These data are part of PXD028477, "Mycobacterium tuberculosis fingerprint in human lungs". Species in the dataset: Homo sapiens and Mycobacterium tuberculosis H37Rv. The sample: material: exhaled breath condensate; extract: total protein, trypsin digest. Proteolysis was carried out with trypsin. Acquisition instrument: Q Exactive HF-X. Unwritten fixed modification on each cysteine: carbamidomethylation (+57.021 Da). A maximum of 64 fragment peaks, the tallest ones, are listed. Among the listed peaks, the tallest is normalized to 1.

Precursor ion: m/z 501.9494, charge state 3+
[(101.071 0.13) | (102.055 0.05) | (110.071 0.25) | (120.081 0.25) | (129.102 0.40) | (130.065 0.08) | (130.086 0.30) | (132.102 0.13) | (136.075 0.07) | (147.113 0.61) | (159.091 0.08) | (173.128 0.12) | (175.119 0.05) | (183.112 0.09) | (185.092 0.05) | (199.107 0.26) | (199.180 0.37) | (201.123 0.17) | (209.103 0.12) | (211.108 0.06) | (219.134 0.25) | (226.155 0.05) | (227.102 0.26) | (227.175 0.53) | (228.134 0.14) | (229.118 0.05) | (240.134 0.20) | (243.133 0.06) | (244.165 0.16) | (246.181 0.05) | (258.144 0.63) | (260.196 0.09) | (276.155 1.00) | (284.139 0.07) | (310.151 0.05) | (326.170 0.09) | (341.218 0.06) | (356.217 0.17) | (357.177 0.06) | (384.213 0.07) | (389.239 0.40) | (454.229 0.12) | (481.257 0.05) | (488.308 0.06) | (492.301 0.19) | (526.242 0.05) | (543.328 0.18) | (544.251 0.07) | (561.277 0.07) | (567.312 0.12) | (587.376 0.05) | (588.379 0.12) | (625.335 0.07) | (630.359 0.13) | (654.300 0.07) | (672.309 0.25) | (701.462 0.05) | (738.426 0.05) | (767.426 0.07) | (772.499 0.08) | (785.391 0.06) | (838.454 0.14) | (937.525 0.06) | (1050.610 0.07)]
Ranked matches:
1. PEVQLVAHSPWLK [confident]
Formula: C71H110N18O18
Bonds covered: 10 of 12
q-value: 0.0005
Measured neutral mass: 1502.826 Da
Termini: one end was not made by the enzyme
Order not shown by the fragments: P1-E2, P10-W11
Assignments: 101.071 Q immonium, 102.055 E immonium, 110.071 H immonium, 129.102 y1-H2O, 130.086 y1-NH3, 147.113 y1, 159.091 W immonium, 199.107 a2, 227.102 b2, 260.196 y2, 326.170 b3, 341.218 int(VQL), 357.177 int(EVQ), 384.213 y6++, 454.229 b4, 481.257 b9++, 543.328 y4, 567.312 b5, 630.359 y5, 838.454 y7, 937.525 y8, 1050.610 y9